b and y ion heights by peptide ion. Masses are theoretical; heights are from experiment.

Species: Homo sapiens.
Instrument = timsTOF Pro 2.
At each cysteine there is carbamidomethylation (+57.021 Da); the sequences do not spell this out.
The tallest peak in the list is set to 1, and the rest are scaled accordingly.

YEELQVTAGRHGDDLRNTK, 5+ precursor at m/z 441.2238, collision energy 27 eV
293.113 | 0.39 [b2]
362.203 | 0.85 [y3]
373.711 | 0.60 [y6++]
422.156 | 0.52 [b3]
459.736 | 0.85 [y8++]
518.305 | 0.35 [y4]
528.265 | 0.42 [y9++]
535.240 | 0.46 [b4]
606.316 | 0.44 [y10++]
631.389 | 0.46 [y5]
634.826 | 1.00 [y11++]
663.298 | 0.97 [b5]
670.345 | 0.60 [y12++]
671.331 | 0.60 [b12++]
720.869 | 0.81 [y13++]
746.416 | 0.60 [y6]
861.442 | 0.09 [y7]
918.464 | 0.43 [y8]
1055.523 | 0.26 [y9]

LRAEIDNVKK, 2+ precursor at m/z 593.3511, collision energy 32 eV
275.208 | 0.60 [y2]
470.272 | 0.50 [b4]
488.319 | 0.18 [y4]
583.356 | 0.72 [b5]
603.346 | 0.42 [y5]
698.383 | 0.62 [b6]
812.426 | 0.94 [b7]
911.495 | 1.00 [b8]
916.510 | 0.48 [y8]
1039.589 | 0.29 [b9]

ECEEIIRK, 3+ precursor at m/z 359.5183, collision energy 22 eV
290.081 | 0.67 [b2]
303.214 | 0.46 [y2]
329.716 | 0.67 [y5++]
394.237 | 0.22 [y6++]
416.298 | 0.37 [y3]
474.253 | 0.51 [y7++]
529.382 | 1.00 [y4]
548.166 | 0.49 [b4]
658.425 | 0.52 [y5]
787.467 | 0.59 [y6]

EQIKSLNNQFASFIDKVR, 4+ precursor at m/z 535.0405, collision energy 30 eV
258.108 | 0.22 [b2]
274.187 | 0.31 [y2]
389.235 | 0.60 [y6++]
402.282 | 0.84 [y3]
432.751 | 0.69 [y7++]
468.269 | 0.45 [y8++]
517.309 | 1.00 [y4]
528.278 | 0.52 [b9++]
541.803 | 0.56 [y9++]
630.393 | 0.39 [y5]
637.330 | 0.27 [b11++]
699.404 | 0.13 [b6]
777.462 | 0.63 [y6]
864.494 | 0.82 [y7]
927.489 | 0.38 [b8]
935.531 | 0.85 [y8]
1082.599 | 0.12 [y9]

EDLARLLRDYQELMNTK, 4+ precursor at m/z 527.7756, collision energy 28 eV
248.160 | 0.57 [y2]
362.203 | 0.74 [y3]
493.244 | 0.46 [y4]
541.801 | 0.61 [b9++]
606.328 | 0.82 [y5]
623.333 | 0.49 [b10++]
649.314 | 1.00 [y10++]
687.362 | 0.57 [b11++]
735.371 | 0.42 [y6]
751.884 | 0.79 [b12++]
932.509 | 0.75 [y15++]

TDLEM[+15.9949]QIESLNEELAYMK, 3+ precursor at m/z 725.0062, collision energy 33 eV
278.153 | 0.51 [y2]
441.217 | 0.37 [y3]
459.209 | 0.42 [b4]
512.254 | 0.67 [y4]
555.779 | 0.54 [y9++]
606.244 | 0.49 [b5]
625.338 | 0.88 [y5]
663.816 | 0.42 [y11++]
720.358 | 0.38 [y12++]
734.303 | 0.71 [b6]
754.380 | 0.38 [y6]
784.387 | 0.17 [y13++]
847.387 | 0.40 [b7]
857.905 | 0.81 [y14++]
883.423 | 0.43 [y7]
976.429 | 0.41 [b8]
997.466 | 1.00 [y8]
1063.461 | 0.40 [b9]
1110.550 | 0.35 [y9]
1197.582 | 0.30 [y10]
1290.588 | 0.17 [b11]
1326.625 | 0.54 [y11]

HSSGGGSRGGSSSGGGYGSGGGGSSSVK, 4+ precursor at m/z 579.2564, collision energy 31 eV
507.277 | 0.47 [y5]
507.721 | 0.27 [b12++]
521.744 | 0.25 [y12++]
551.237 | 0.23 [b13++]
564.299 | 0.36 [y6]
579.748 | 0.38 [b14++]
607.276 | 0.05 [y15++]
608.258 | 0.79 [b15++]
621.320 | 0.36 [y7]
636.769 | 1.00 [b16++]
678.342 | 0.11 [y8]
718.301 | 0.35 [b17++]
726.328 | 0.17 [b8]
735.363 | 0.76 [y9]
737.824 | 0.24 [y18++]
746.812 | 0.21 [b18++]
790.328 | 0.40 [b19++]
822.395 | 0.19 [y10]
879.417 | 0.22 [y11]
1042.480 | 0.05 [y12]
1272.531 | 0.28 [b16]